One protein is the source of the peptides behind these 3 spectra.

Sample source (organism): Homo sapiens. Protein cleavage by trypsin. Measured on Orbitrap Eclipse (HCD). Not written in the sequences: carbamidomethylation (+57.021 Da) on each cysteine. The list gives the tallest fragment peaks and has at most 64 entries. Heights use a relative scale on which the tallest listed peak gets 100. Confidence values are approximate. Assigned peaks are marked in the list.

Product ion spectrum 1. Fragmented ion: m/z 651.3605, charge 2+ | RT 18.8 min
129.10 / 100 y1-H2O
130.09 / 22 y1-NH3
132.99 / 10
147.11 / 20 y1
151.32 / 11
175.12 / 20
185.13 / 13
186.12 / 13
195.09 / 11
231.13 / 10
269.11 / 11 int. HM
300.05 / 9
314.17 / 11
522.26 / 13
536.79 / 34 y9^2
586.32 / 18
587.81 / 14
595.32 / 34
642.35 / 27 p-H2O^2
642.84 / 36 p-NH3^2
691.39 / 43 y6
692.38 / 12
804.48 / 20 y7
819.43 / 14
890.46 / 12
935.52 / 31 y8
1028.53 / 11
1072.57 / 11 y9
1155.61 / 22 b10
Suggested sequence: TKHMLPSGFRK (0.99)

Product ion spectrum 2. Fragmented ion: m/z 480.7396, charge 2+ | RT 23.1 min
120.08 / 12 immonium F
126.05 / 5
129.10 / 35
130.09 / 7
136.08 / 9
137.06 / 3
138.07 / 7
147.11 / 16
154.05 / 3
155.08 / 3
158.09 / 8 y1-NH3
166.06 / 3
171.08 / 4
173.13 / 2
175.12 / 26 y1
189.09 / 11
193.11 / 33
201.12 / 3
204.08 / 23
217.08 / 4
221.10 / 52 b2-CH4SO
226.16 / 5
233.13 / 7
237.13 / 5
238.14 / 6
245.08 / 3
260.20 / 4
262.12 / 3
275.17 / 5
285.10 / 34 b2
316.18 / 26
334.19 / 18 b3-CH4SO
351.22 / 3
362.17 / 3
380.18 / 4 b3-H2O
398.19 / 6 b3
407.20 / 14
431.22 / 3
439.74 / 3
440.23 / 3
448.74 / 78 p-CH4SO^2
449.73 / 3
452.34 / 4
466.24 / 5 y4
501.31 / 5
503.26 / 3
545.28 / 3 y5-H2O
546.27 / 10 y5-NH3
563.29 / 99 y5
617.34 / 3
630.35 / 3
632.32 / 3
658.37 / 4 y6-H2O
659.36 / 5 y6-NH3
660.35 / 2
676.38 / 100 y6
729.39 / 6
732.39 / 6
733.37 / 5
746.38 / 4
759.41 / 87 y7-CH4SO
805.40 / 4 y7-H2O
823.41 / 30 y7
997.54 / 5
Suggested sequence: HM[Oxidation]LPSGFR (0.99)

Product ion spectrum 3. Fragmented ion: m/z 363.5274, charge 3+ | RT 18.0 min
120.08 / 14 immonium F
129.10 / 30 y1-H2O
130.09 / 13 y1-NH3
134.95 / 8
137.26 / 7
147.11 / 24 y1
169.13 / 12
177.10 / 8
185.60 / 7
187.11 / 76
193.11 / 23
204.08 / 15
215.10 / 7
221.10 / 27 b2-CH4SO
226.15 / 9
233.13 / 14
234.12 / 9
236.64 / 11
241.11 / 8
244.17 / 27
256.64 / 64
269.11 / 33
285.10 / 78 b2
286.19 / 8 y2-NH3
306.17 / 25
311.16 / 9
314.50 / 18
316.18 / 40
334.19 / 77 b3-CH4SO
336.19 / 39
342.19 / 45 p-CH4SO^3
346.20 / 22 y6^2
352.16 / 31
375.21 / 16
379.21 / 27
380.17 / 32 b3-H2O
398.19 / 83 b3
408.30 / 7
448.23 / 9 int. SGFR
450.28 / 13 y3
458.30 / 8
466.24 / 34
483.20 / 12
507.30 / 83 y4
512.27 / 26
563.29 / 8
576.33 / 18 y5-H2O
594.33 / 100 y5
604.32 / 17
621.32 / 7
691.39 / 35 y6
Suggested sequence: HM[Oxidation]LPSGFRK (0.99)

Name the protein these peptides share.
Large ribosomal subunit protein eL32 (RPL32, P62910).

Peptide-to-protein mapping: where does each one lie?
TKHMLPSGFRK (66-76), HMLPSGFR (68-75), HMLPSGFRK (68-76).

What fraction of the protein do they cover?
11 of 135 residues (8%).